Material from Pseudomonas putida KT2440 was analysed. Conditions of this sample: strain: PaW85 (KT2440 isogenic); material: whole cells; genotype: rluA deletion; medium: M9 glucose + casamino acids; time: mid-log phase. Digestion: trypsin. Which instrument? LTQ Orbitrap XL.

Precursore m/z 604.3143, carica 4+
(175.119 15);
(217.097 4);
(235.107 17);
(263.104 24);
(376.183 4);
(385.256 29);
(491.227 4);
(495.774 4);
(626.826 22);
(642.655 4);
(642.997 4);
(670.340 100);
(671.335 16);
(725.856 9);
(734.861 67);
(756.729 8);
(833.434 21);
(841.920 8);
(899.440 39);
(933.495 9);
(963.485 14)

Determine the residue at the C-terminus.
R, that is, arginine.

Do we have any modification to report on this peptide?
Modifications to report: none.

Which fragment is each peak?
y1 +R = 175.119 | y3 +PI = 385.256 | y8++ = 495.774 | y10++ +FD = 626.826 | y11++ +S = 670.340 | y12++ +E = 734.861 | y14++ +TL = 841.920 | y15++ +D = 899.440 | y16++ +K = 963.485 | y16+++ = 642.655 | b2 +FD = 263.104 | b3 +L = 376.183 | b7 = 833.434 | y12-H2O++ = 725.856 | a2 = 235.107

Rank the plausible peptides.
FDLLKDTLESFDRYNTAPIR
P(correct): 99%
Other candidates: none